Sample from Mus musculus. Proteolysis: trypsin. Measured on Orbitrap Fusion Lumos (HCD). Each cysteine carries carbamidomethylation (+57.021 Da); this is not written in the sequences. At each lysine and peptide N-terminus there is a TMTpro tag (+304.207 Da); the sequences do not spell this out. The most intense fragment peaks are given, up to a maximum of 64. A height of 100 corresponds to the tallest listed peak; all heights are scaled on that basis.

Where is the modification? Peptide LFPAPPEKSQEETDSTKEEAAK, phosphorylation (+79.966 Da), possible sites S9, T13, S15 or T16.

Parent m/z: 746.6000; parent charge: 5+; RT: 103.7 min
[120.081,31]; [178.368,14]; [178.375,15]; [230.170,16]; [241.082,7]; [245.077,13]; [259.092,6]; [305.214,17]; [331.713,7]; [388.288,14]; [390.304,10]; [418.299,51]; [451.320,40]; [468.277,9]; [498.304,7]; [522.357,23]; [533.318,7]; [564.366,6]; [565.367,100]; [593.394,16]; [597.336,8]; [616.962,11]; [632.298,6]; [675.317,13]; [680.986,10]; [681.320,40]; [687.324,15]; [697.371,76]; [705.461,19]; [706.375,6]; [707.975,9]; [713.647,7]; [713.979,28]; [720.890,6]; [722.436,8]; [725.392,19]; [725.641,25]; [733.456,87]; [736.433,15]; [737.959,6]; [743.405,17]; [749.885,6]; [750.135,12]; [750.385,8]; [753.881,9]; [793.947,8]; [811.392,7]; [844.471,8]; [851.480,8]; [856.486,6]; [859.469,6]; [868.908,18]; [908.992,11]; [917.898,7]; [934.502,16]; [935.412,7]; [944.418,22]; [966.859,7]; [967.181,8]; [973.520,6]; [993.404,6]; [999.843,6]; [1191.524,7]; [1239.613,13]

S9 carries the modification: LFPAPPEKS(ph)QEETDSTKEEAAK. Localization to S9 is in line with y10(2+) at 844.471, y11(2+) at 908.992 and y12(2+) at 973.520; localization to T13 is not. The site that agrees with y9(2+) at 793.947, y10(2+) at 844.471 and y11(2+) at 908.992 is S9 and not S15. ion(s): y9(2+) at 793.947, y10(2+) at 844.471 and y11(2+) at 908.992 | fits: S9 | does not fit: T16.

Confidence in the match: 99%
Matched peaks: 120.08 (F immonium), 241.08 (EE-H2O internal), 259.09 (EE internal), 305.21 (cleaved tag), 390.30 (a1), 418.30 (b1), 451.32 (y1), 522.36 (y2), 565.37 (b2), 593.39 (y3), 705.46 (a4), 722.44 (y4), 733.46 (b4), 736.43 (y8(2+)), 793.95 (y9(2+)), 844.47 (y10(2+)), 851.48 (y5), 908.99 (y11(2+)), 973.52 (y12(2+))